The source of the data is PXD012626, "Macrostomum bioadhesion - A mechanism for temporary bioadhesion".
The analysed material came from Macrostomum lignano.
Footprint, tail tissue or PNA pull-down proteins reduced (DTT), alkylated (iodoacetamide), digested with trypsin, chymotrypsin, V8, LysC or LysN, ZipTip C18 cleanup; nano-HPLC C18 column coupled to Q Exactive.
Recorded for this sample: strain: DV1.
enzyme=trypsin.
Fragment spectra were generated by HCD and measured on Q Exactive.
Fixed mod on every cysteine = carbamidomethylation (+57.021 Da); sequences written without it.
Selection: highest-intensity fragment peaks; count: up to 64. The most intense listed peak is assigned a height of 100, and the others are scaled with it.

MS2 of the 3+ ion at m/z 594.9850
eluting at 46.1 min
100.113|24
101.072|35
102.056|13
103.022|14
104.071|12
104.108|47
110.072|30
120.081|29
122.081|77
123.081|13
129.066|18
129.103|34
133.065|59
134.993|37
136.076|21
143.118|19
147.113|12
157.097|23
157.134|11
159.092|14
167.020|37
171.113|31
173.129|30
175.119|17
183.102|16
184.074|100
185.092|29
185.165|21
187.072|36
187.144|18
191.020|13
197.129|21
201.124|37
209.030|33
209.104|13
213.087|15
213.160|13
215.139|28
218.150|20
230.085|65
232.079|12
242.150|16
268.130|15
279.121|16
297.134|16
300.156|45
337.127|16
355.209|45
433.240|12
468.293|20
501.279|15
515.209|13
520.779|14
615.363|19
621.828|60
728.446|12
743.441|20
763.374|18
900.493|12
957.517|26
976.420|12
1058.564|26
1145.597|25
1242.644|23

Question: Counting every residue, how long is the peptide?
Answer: The peptide has 18 residues.

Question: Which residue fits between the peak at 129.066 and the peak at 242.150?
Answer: Spacing 113.084 -> leucine or isoleucine (L/I), residue mass 113.084.

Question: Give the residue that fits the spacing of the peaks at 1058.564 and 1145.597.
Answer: The match is serine (S): gap 87.033, residue mass 87.032.

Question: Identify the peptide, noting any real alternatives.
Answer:
1) GALGELPSTGGDLFIHAK 0.99

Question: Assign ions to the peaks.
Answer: 621.828 = y12++, 355.209 = y3+, 300.156 = int LGE, 201.124 = y2-NH3+, 101.072 = a2+, 129.103 = y1-H2O+, 110.072 = imm H, 120.081 = imm F, 1058.564 = y10+, 957.517 = y9+, 1145.597 = y11+, 1242.644 = y12+, 218.150 = y2+, 468.293 = y4+, 615.363 = y5+, 129.066 = b2+, 242.150 = b3+, 520.779 = y10-H2O++, 515.209 = int PSTGGD, 102.056 = imm E, 728.446 = y6+, 147.113 = y1+, 900.493 = y8+

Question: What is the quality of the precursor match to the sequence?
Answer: Theoretical m/z 594.9843; mass error +1.1 ppm.

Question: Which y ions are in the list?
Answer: y1, y2, y3, y4, y5, y6, y8, y9, y10, y11 and y12.

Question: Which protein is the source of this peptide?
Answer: Dyp-type peroxidase C-terminal domain-containing protein (BOX15_Mlig007230g1, A0A267FRU4), residues 167 to 184 (shared; other genes: 3).

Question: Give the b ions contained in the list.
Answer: b2 and b3.